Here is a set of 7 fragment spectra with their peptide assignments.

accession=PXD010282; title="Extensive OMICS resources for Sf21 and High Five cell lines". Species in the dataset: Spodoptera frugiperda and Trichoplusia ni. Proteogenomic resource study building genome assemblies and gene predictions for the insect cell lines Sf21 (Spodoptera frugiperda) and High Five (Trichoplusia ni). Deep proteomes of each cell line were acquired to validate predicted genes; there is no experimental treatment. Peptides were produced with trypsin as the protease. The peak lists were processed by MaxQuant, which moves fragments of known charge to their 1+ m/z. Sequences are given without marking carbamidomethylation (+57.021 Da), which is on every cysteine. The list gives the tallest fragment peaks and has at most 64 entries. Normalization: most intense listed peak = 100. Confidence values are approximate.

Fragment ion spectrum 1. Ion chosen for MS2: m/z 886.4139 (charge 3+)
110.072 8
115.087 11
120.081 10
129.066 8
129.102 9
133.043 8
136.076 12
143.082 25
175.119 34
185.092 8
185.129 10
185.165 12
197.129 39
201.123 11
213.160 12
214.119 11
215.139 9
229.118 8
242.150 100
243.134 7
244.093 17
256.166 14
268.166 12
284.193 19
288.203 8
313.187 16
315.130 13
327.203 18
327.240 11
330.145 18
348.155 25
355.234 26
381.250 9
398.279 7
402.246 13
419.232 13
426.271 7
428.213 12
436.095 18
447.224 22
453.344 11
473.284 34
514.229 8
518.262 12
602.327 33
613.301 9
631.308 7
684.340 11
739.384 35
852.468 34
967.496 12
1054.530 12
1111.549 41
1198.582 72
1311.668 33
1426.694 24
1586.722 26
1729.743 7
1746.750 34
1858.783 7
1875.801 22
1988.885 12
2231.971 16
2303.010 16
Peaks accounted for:
  175.119 y1
  288.203 y2
  402.246 y3
  473.284 y4
  602.327 y5
  739.384 y6
  852.468 y7
  967.496 y8
  1054.530 y9
  1111.549 y10
  1198.582 y11
  1311.668 y12
  1426.694 y13
  1586.722 y14
  1746.750 y15
  1875.801 y16
  1988.885 y17
  2231.971 y20
  2303.010 y21
  143.082 b2
  242.150 b3
  355.234 b4
  426.271 b5
  1729.743 y15-NH3
  1858.783 y16-NH3
  115.087 a2
  327.240 a4
  398.279 a5
  129.066 AG internal
  185.129 LA internal
  185.165 VL-CO internal
  201.123 LS internal
  213.160 VL internal
  215.139 LE-CO internal
  229.118 DL internal
  243.134 LE internal
  244.093 GAD internal
  313.187 LAGA internal
  315.130 EAN internal
  428.213 EANL internal
  436.095 CCD internal
  110.072 immonium H
  133.043 immonium C(cam)
Leading candidate: AAVLAGADLECCDLSGSDLHEANLR
Match probability: 99%

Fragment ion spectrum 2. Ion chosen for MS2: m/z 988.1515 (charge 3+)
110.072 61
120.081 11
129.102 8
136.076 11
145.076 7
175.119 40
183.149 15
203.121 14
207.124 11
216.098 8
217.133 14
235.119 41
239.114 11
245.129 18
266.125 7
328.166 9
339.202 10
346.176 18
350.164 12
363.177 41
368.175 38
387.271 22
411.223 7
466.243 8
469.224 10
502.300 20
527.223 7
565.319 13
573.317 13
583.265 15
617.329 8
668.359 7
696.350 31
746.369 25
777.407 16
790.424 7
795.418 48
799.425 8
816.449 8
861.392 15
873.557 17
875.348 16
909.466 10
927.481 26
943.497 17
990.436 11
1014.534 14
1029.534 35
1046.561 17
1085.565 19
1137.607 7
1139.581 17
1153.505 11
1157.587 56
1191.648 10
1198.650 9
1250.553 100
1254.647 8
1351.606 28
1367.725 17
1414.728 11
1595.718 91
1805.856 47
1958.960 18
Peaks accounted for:
  175.119 y1
  387.271 y3
  502.300 y4
  617.329 y5
  746.369 y6
  861.392 y7
  990.436 y8
  1153.505 y9
  1250.553 y10
  1351.606 y11
  1595.718 y13
  1805.856 y15
  368.175 b3
  469.224 b4
  235.119 b4++
  583.265 b5
  696.350 b6
  795.418 b7
  1029.534 b9
  1157.587 b10
  1254.647 b11
  1367.725 b12
  350.164 b3-H2O
  777.407 b7-H2O
  1139.581 b10-H2O
  203.121 a2
  668.359 a6
  216.098 TN internal
  217.133 PF-CO internal
  239.114 HT internal
  245.129 PF internal
  266.125 HQ internal
  328.166 PFT-H2O internal
  339.202 QPL internal
  346.176 PFT internal
  363.177 PHQ internal
  466.243 HTNI internal
  573.317 PHQPL internal
  110.072 immonium H
  120.081 immonium F
  136.076 immonium Y
Leading candidate: MVHTNIVPHQPLPFTPYEDEDDVLR
Match probability: 99%

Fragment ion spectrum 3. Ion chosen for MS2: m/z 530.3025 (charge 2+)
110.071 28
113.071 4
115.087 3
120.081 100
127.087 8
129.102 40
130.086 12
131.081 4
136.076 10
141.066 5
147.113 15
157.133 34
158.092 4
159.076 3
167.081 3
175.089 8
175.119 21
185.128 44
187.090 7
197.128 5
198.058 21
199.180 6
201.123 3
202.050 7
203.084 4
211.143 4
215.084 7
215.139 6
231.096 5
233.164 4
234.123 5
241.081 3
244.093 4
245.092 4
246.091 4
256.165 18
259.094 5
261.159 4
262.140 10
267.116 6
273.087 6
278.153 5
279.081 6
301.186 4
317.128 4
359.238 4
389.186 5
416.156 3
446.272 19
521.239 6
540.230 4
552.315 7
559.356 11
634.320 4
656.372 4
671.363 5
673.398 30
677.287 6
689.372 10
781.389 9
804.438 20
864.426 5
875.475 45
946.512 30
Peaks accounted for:
  175.119 y1
  359.238 y3
  446.272 y4
  559.356 y5
  673.398 y6
  804.438 y7
  875.475 y8
  946.512 y9
  185.128 b2
  256.165 b3
  158.092 y1-NH3
  656.372 y6-NH3
  157.133 a2
  317.128 AMN internal
Leading candidate: IAAMNLSLAR
Match probability: 99%

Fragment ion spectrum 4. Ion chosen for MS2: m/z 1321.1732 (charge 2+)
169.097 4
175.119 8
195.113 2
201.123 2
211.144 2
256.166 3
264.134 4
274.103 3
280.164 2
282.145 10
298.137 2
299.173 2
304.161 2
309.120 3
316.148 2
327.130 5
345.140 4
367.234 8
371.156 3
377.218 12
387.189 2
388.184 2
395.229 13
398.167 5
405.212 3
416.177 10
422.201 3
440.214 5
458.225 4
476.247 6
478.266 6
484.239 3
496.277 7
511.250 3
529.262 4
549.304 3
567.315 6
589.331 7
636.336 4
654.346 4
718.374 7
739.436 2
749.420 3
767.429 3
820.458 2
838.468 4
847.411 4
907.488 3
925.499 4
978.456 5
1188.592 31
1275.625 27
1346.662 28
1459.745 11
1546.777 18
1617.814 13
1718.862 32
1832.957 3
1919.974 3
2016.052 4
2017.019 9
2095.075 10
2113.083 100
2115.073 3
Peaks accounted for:
  175.119 y1
  304.161 y2
  405.212 y3
  476.247 y4
  589.331 y5
  718.374 y6
  847.411 y7
  978.456 y8
  1188.592 y10
  1275.625 y11
  1346.662 y12
  1459.745 y13
  1546.777 y14
  1617.814 y15
  1718.862 y16
  2113.083 y20
  256.166 b3
  458.225 b5
  529.262 b6
  388.184 y3-NH3
  2095.075 y20-H2O
  440.214 b5-H2O
  511.250 b6-H2O
  169.097 AP internal
  195.113 PP internal
  201.123 IS internal
  211.144 PI internal
  264.134 PPS-H2O internal
  274.103 SDA internal
  282.145 PPS internal
  298.137 ISD-H2O internal
  316.148 ISD internal
  371.156 SDAP internal
  387.189 AISD internal
  395.229 PPSI internal
  496.277 PPSIT internal
  567.315 PPSITA internal
Leading candidate: AAISDAPPSITASLASPIMEEIATER
Match probability: 99%

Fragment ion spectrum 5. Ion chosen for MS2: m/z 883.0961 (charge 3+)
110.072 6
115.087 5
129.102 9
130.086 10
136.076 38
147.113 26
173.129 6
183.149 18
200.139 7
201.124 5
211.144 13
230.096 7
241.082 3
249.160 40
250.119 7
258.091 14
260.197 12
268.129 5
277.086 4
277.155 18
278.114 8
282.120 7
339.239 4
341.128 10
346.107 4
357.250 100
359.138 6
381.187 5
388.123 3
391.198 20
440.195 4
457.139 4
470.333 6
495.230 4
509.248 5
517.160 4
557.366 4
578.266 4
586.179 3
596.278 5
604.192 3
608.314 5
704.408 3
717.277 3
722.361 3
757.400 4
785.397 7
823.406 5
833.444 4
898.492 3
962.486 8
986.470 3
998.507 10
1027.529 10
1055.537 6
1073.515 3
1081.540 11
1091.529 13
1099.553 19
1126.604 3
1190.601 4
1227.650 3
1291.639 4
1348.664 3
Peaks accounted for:
  147.113 y1
  260.197 y2
  357.250 y3
  470.333 y4
  557.366 y5
  704.408 y6
  833.444 y7
  962.486 y8
  1091.529 y9
  1190.601 y10
  1291.639 y11
  277.155 b2
  391.198 b3
  785.397 b7
  998.507 b9
  1099.553 b10
  129.102 y1-H2O
  130.086 y1-NH3
  339.239 y3-H2O
  898.492 y8-CH4SO
  1027.529 y9-CH4SO
  1073.515 y9-H2O
  1126.604 y10-CH4SO
  1227.650 y11-CH4SO
  1081.540 b10-H2O
  249.160 a2
  757.400 a7
  173.129 IS-CO internal
  183.149 IP-CO internal
  201.124 IS internal
  211.144 IP internal
  230.096 PC-CO internal
  250.119 YN-CO internal
  258.091 PC internal
  277.086 EM[Oxidation] internal
  278.114 YN internal
  282.120 SGH internal
  341.128 TPC-H2O internal
  359.138 TPC internal
  381.187 SGHV internal
  110.072 immonium H
  136.076 immonium Y
Leading candidate: LYNISGHVNTPCTVEEEM[Oxidation]SIPLK
Match probability: 99%

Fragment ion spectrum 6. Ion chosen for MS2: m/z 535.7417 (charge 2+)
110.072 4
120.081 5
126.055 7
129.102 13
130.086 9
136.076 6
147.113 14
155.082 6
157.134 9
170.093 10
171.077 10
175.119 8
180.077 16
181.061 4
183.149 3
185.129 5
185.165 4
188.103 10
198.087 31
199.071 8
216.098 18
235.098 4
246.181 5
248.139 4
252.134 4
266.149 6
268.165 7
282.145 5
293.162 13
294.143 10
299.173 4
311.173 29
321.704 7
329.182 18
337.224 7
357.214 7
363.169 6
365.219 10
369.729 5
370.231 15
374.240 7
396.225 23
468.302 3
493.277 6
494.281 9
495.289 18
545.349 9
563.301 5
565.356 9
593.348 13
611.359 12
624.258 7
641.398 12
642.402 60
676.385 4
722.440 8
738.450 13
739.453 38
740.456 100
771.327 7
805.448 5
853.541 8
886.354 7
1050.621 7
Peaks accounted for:
  175.119 y1
  624.258 y5
  771.327 y6
  886.354 y7
  185.129 b2
  282.145 b3-H2O
  157.134 a2
  120.081 immonium F
Leading candidate: LADFGTCMR
Match probability: 90%

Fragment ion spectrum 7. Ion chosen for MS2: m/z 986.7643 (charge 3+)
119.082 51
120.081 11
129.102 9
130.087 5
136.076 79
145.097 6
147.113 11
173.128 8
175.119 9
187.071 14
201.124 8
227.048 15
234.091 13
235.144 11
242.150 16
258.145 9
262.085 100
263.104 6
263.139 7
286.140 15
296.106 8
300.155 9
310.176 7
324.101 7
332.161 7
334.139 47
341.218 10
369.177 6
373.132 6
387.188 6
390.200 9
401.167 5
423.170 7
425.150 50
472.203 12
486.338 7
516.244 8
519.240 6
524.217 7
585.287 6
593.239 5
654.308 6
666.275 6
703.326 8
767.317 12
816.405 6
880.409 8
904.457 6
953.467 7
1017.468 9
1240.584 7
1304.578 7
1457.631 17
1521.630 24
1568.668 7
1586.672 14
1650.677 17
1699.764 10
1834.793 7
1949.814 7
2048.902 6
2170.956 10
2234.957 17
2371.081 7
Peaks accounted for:
  147.113 y1
  390.200 y3
  519.240 y4
  666.275 y5
  767.317 y6
  880.409 y7
  1017.468 y8
  1304.578 y11
  1521.630 y13
  1650.677 y14
  1834.793 y16
  1949.814 y17
  2048.902 y18
  2234.957 y20
  262.085 b2
  425.150 b3
  524.217 b4
  129.102 y1-H2O
  130.087 y1-NH3
  258.145 y2-H2O
  703.326 y6-CH4SO
  816.405 y7-CH4SO
  953.467 y8-CH4SO
  1240.584 y11-CH4SO
  1457.631 y13-CH4SO
  1586.672 y14-CH4SO
  1699.764 y15-CH4SO
  2170.956 y20-CH4SO
  2371.081 y22-CH4SO
  593.239 b5-H2O
  234.091 a2
  173.128 SI-CO internal
  187.071 GE internal
  201.124 SI internal
  235.144 YV-CO internal
  263.139 YV internal
  286.140 GEV internal
  296.106 CY-CO internal
  300.155 IGE internal
  324.101 CY internal
  373.132 ENE internal
  387.188 SIGE internal
  401.167 GEVD internal
  423.170 CYV internal
  136.076 immonium Y
Leading candidate: TCYVSIGEVDAIEGCGTEHLTM[Oxidation]ENEK
Match probability: 99%